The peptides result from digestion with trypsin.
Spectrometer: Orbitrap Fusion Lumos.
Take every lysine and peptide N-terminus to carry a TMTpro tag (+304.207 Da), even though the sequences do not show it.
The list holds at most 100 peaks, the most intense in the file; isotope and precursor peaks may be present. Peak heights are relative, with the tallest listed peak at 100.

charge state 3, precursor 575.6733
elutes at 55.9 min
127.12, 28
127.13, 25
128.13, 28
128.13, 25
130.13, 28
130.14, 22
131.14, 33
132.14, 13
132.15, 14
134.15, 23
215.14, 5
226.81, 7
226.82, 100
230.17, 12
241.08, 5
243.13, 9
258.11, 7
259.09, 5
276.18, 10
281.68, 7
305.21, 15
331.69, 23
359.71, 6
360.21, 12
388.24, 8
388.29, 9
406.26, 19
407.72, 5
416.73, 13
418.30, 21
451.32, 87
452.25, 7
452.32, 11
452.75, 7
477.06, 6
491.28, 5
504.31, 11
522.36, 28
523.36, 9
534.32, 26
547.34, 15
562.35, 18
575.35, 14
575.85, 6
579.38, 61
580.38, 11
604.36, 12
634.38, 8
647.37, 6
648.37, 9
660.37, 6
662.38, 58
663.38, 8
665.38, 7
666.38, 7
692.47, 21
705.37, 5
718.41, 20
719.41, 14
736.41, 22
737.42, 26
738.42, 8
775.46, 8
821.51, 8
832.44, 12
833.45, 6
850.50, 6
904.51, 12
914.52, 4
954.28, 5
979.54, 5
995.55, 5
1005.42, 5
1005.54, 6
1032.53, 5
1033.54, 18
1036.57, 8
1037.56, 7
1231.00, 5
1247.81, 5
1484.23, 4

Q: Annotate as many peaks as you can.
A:
- y1 +K, 451.32
- y2 +Q, 579.38
- y3 +L, 692.47
- y4 +E, 821.51
- b1 +T, 406.26
- b2 +Q, 534.32
- b3 +Q, 662.38
- b4 +I, 775.46
- b5 +E, 904.51
- b6 +E, 1033.54
- y2-NH3, 562.35
- y2-NH3++, 281.68
- a3, 634.38
- intact tag, 305.21
- reporter ion, 127.12
- reporter ion, 127.13
- reporter ion, 128.13
- reporter ion, 128.13
- reporter ion, 130.13
- reporter ion, 130.14
- reporter ion, 131.14
- reporter ion, 132.14
- reporter ion, 132.15
- reporter ion, 134.15
- y1 13C, 452.32
- y2 13C, 580.38
- b3 13C, 663.38

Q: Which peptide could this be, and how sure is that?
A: TQQIEELQK (99%)